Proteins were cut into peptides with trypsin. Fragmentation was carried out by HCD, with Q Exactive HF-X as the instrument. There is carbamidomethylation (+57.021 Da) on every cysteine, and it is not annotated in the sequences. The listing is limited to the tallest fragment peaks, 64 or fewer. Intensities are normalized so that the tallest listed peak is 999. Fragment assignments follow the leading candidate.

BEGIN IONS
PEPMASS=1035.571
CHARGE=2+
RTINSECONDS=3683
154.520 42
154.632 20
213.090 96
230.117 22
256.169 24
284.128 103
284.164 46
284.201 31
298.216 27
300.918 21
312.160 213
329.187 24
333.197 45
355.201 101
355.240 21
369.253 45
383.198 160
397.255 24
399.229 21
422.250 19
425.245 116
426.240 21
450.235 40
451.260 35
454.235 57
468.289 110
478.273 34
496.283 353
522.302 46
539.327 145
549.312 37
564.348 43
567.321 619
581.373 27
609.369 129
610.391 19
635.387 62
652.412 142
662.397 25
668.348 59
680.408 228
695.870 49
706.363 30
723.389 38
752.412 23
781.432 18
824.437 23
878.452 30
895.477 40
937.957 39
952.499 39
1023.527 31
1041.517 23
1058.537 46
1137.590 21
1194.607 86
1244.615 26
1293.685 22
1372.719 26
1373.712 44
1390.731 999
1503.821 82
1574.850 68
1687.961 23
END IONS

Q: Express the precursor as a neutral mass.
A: 2069.127 Da, obtained as 2 × (m/z − 1.00728).

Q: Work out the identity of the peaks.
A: y2 at 333.20 | y5 at 668.35 | y6 at 781.43 | y7 at 895.48 | y8 at 952.50 | y9 at 1023.53 | y10 at 1137.59 | y11 at 1194.61 | y12 at 1293.69 | y13 at 1390.73 | y13++ at 695.87 | y14++ at 752.41 | b3 at 284.13 | b4 at 383.20 | b5 at 496.28 | b6 at 567.32 | b7 at 680.41 | b16 at 1503.82 | y7-NH3 at 878.45 | y13-H2O at 1372.72 | y13-NH3 at 1373.71 | b5-H2O at 478.27 | b6-H2O at 549.31 | b7-H2O at 662.40 | a4 at 355.20 | a5 at 468.29 | a6 at 539.33 | a7 at 652.41 | int(PD) at 213.09 | int(VLA) at 284.20 | int(LAI) at 298.22 | int(PDV) at 312.16 | int(NIT) at 329.19 | int(DVLA) at 399.23 | int(PDVL) at 425.25 | int(PDVLAI) at 609.37

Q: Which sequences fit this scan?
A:
  APDVLAIPVGNAGNITAYWK | firm, 99%

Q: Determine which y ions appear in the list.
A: y2, y5, y6, y7, y8, y9, y10, y11, y12, y13 and y14.